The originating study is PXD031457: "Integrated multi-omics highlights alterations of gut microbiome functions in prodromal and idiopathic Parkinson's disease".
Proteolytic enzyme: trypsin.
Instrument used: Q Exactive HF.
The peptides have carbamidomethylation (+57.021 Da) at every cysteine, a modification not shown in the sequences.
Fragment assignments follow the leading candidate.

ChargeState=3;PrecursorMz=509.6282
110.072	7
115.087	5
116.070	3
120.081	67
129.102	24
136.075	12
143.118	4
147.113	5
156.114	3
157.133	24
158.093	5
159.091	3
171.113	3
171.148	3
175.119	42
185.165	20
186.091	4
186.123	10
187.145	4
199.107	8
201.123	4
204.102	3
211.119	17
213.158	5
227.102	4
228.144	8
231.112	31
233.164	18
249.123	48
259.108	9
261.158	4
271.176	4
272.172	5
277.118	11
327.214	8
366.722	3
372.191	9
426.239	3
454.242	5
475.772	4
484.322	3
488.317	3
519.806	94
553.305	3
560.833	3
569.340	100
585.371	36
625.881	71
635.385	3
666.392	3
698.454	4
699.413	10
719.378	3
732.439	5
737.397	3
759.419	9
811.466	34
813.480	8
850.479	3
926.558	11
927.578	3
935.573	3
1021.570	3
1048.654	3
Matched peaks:
175.119 → y1 +R
488.317 → y4 +SLL
585.371 → y5 +P
811.466 → y7 +PE
519.806 → y9 2+ +AR
569.340 → y10 2+ +V
625.881 → y11 2+ +L
699.413 → y12 2+ +F
277.118 → b2 +EF
158.093 → y1-NH3
271.176 → y2-NH3
475.772 → y8-NH3 2+
1021.570 → y9-NH3
259.108 → b2-H2O
372.191 → b3-H2O
249.123 → a2
143.118 → internal-VA-CO
171.113 → internal-VA
185.165 → internal-LV-CO
199.107 → internal-PE-CO
201.123 → internal-SL
213.158 → internal-LV
227.102 → internal-PE
228.144 → internal-AR
233.164 → internal-FL-CO
261.158 → internal-FL
327.214 → internal-VAR
454.242 → internal-ARPE
120.081 → immonium F
Putative peptide: EFLVARPEPSLLR
How sure: confident, 99%
Elemental formula: C70H115N19O19 | Precursor mass error: +0.7 ppm | Intensity explained: 73% | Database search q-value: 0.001 | Order not fixed by the main ion series: A5-R6, P7-E8, S10-L12